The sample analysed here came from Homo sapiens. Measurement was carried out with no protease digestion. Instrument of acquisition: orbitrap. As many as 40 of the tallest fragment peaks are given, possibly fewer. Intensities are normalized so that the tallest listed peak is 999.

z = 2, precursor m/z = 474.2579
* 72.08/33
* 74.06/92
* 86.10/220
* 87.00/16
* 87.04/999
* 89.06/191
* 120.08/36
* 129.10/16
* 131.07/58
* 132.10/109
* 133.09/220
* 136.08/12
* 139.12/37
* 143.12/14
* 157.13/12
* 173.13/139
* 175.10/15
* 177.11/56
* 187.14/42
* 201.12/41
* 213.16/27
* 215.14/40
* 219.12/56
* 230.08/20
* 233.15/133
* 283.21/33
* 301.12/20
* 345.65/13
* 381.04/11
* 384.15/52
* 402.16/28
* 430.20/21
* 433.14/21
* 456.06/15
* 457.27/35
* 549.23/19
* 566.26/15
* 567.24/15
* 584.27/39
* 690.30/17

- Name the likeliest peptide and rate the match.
  SLNDATITL
Est. probability: 0.99

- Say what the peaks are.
  74.06 imm T; 86.10 imm L/I; 132.10 y1; 173.13 a2; 201.12 b2; 215.14 y2-H2O; 233.15 y2; 301.12 int NDA; 402.16 int NDAT; 430.20 b4; 584.27 b6-H2O

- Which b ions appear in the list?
  b2 and b4.

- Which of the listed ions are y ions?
  y1 and y2.

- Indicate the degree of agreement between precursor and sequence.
  The calculated m/z equals 474.2558; accordingly, the error equals +4.3 ppm.

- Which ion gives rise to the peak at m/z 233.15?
  The ion y2 gives the peak at m/z 233.15; it corresponds to the last 2 residues (TL), charge 1+.